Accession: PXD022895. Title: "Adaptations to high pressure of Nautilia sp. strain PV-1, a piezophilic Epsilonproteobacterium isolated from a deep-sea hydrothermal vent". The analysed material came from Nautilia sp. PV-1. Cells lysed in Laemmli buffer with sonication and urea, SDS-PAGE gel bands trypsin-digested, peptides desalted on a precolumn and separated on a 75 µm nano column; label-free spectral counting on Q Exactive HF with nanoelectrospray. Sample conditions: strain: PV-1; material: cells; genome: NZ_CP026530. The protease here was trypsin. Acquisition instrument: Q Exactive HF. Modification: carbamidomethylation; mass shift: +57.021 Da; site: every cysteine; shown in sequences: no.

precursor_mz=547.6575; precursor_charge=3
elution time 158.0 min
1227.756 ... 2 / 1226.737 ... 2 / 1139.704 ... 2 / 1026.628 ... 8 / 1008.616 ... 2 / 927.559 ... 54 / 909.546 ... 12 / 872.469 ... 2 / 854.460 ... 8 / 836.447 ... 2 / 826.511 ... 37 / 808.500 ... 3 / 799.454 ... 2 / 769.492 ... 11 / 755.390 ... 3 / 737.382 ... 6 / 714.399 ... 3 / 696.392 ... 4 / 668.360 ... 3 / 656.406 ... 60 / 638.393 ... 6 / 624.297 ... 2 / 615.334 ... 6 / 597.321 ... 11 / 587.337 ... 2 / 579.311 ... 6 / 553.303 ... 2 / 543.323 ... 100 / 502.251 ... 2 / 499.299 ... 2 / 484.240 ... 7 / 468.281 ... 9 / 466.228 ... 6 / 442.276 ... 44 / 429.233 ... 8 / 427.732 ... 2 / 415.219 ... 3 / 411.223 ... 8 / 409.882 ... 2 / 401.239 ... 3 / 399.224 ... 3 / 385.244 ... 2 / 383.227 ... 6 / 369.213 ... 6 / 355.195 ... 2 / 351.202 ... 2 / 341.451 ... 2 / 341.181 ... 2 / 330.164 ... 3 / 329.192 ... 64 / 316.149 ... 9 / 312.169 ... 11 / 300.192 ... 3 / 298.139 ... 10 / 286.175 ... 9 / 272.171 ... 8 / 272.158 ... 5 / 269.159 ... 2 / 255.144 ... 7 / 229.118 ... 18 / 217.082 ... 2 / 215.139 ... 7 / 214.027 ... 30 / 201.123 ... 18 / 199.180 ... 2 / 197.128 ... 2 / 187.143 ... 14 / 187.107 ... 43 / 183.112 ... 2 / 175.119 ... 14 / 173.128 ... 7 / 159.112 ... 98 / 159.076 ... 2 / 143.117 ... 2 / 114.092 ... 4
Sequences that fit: {"SVVESLVTGLLTIGPR": 0.99}
Modified residues: none | Calculated monoisotopic mass: 1639.9509 Da | Protein match: ATP-citrate synthase (ATP-citrate (Pro-S-)-lyase) (NAMH_0714, B9L917) | Residues whose order the peaks leave open: S1-V2
Interpreted peaks: 543.32 -> y5 | 159.11 -> a2 | 329.19 -> y3 | 656.41 -> y6 | 927.56 -> y9 | 442.28 -> y4 | 187.11 -> b2 | 826.51 -> y8 | 229.12 -> int VE | 201.12 -> int SL | 175.12 -> y1 | 187.14 -> int LT-CO | 909.55 -> y9-H2O | 312.17 -> y3-NH3 | 769.49 -> y7 | 597.32 -> b6-H2O | 298.14 -> int VES-H2O | 286.18 -> b3 | 316.15 -> int VES | 854.46 -> b9-H2O | 272.17 -> y2 | 429.23 -> int VESL | 1026.63 -> y10 | 215.14 -> int LT | 173.13 -> int SL-CO | 255.14 -> y2-NH3 | 484.24 -> b5-H2O | 638.39 -> y6-H2O | 615.33 -> b6 | 369.21 -> int TIGP | 272.16 -> int TGL | 696.39 -> b7-H2O | 330.16 -> int ESL | 808.50 -> y8-H2O | 714.40 -> b7 | 415.22 -> b4 | 401.24 -> int SLVT | 300.19 -> int SLV | 217.08 -> int ES | 1008.62 -> y10-H2O | 502.25 -> b5 | 1226.74 -> y12 | 1139.70 -> y11 | 197.13 -> int LT-H2O | 872.47 -> b9 | 385.24 -> y7^2 | 587.34 -> a6 | 159.08 -> int TG | 183.11 -> int SL-H2O